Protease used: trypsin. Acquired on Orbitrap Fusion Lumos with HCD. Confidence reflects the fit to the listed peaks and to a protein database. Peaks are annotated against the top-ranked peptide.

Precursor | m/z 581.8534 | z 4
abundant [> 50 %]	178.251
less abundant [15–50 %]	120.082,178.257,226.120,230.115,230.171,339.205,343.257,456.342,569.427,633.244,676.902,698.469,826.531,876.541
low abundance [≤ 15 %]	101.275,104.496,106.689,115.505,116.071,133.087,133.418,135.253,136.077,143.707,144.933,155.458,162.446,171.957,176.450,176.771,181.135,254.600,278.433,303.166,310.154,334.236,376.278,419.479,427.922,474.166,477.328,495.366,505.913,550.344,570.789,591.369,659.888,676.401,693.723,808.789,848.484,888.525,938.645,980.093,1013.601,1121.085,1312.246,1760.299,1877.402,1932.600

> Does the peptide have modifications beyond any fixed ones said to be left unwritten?
Yes. Modification(s): a TMT 6/10/11-plex tag on the N-terminus and a TMT 6/10/11-plex tag on K16.

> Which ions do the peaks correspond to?
120.082 (immonium F); 456.342 (b_2+); 569.427 (b_3+); 698.469 (b_4+); 826.531 (b_5+); 343.257 (b_1+); 339.205 (internal PQI); 676.902 (y_10++ 13C); 876.541 (y_6+); 230.171 (tag ion); 676.401 (y_10++); 376.278 (y_1+); 591.369 (y_3+); 477.328 (y_2+); 1013.601 (y_7+); 310.154 (internal HTA)

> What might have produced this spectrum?
(tmt)-ILLEQFPQIHTALNTK(tmt) (99%)

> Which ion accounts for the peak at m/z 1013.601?
Peak at m/z 1013.601, assigned y_7+: the last 7 residues (HTALNTK), charge 1+.

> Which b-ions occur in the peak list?
b1, b2, b3, b4 and b5.

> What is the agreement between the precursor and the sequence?
+7.5 ppm, based on a calculated m/z of 581.8490.